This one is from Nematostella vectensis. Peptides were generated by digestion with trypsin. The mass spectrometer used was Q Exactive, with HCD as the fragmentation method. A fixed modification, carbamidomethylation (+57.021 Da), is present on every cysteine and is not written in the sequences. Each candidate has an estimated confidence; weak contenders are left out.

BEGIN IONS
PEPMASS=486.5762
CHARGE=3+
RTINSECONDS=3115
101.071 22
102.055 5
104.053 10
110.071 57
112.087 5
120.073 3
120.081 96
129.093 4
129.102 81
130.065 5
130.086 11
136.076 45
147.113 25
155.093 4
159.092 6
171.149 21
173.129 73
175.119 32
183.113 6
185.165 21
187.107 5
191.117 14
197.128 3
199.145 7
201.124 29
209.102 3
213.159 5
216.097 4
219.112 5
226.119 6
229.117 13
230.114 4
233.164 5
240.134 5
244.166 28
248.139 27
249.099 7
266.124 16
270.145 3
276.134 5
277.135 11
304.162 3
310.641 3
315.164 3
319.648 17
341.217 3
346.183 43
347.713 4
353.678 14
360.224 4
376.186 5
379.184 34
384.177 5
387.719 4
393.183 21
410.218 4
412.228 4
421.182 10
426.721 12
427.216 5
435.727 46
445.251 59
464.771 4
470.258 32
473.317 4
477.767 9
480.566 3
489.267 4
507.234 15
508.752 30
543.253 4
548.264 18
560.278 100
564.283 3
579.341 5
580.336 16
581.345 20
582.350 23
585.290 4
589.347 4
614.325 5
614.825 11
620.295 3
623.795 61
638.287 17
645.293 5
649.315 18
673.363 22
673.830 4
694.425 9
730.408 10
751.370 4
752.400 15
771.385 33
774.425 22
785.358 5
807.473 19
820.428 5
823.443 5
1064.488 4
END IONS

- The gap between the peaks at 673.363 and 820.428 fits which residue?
  Difference 147.065, in line with phenylalanine (F) (residue mass 147.068).

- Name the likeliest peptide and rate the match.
  HQKEDFLDVGNR
Confidence in the match: almost certain

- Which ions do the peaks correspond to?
  101.071 is immonium Q; 102.055 is immonium E; 110.071 is immonium H; 112.087 is immonium R-NH3; 120.081 is immonium F; 175.119 is y1+; 249.099 is b2-NH3+; 266.124 is b2+; 310.641 is b5-H2O++; 319.648 is b5++; 346.183 is y3+; 376.186 is internal DFL; 384.177 is b6-H2O++; 393.183 is b6++; 445.251 is y4+; 480.566 is precursor-H2O+++; 507.234 is b8++; 543.253 is y5-NH3+; 548.264 is b9-NH3++; 560.278 is y5+; 585.290 is b10++; 638.287 is b5+; 673.363 is y6+; 785.358 is b6+; 820.428 is y7+; 1064.488 is y9+

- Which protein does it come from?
  Poly [ADP-ribose] polymerase (NEMVEDRAFT_v1g161451, A7RQ13), residues 323 to 334.

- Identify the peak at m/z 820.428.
  Peak at m/z 820.428, assigned y7+: the last 7 residues (FLDVGNR), charge 1+.